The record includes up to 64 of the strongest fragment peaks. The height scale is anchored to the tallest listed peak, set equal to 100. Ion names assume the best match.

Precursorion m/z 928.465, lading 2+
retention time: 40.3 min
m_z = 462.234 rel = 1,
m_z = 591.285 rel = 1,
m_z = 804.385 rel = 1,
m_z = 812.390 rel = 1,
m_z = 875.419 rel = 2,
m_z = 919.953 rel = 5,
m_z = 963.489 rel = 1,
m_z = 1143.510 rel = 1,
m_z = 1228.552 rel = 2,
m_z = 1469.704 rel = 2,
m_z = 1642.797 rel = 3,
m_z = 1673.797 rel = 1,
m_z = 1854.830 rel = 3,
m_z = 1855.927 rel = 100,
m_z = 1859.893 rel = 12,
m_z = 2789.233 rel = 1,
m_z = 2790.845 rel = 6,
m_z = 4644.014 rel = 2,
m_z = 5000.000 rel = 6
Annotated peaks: 462.234 [y3 +EWK]; 591.285 [y4 +E]; 804.385 [y6 +NV]; 875.419 [y7 +A]; 1228.552 [y10 +ESH]; 1469.704 [y12 +LQ]; 812.390 [y14-H2O(2+)]; 963.489 [b9-H2O]; 919.953 [p-NH3(2+)]
Plausible peptides:
  LTTALQESHANVEEWK, 90%
Chemical formula: C81H126N22O28 | Intensity explained: 11% | Neutral mass: 1854.915 Da

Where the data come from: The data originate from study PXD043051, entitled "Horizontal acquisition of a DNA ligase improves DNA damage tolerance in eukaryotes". The sample comes from Adineta vaga. The proteins had been digested by trypsin. Which instrument? timsTOF Pro.